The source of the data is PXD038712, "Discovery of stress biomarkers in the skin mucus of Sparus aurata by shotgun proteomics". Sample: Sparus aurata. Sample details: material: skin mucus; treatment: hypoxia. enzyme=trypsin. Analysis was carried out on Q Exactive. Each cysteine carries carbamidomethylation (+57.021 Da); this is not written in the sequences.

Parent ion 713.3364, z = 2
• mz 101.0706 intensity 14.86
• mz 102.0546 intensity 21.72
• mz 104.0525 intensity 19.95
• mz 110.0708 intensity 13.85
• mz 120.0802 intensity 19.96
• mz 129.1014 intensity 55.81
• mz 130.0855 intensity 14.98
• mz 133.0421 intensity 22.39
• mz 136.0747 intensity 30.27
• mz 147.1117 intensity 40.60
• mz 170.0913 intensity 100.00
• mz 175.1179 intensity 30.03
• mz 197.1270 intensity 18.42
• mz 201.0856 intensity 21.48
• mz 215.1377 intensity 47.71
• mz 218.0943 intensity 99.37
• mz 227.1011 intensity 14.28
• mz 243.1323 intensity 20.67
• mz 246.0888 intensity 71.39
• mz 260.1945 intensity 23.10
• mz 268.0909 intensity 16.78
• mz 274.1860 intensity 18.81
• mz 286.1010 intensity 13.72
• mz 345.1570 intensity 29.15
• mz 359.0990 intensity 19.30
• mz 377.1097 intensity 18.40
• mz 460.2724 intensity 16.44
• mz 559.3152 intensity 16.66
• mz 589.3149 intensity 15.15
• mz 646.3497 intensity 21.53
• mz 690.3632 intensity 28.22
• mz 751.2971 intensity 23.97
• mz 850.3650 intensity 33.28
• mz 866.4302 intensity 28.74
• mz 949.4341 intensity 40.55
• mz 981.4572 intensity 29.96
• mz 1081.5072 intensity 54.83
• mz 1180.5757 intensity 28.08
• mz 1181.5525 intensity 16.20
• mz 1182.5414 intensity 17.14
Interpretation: NMVNNYTEAEIK, very high, 99%
Modified residues: none; Elemental formula: C60H96N16O22S; Calculated mass: 1424.6606 Da; Precursor error: -1.6 ppm; Cleavages seen: 7 of 11; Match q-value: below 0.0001; Species: Sparus aurata; Residues whose order the peaks leave open: N1-M2, N4-Y6, A9-E10
Peak annotations: 147.11 y1; 260.19 y2; 460.27 y4; 589.31 y5; 690.36 y6; 1081.51 y9; 1180.58 y10; 246.09 b2; 345.16 b3; 129.10 y1-H2O; 130.09 y1-NH3; 218.09 a2; 102.05 E immonium; 104.05 M immonium; 136.07 Y immonium
Looks chimeric with: ELAEDGYSGVEVR, charge 2, m/z 712.34; its peaks: 175.12 y1; 243.13 b2; 274.19 y2; 559.32 y5; 646.35 y6; 866.43 y8; 981.46 y9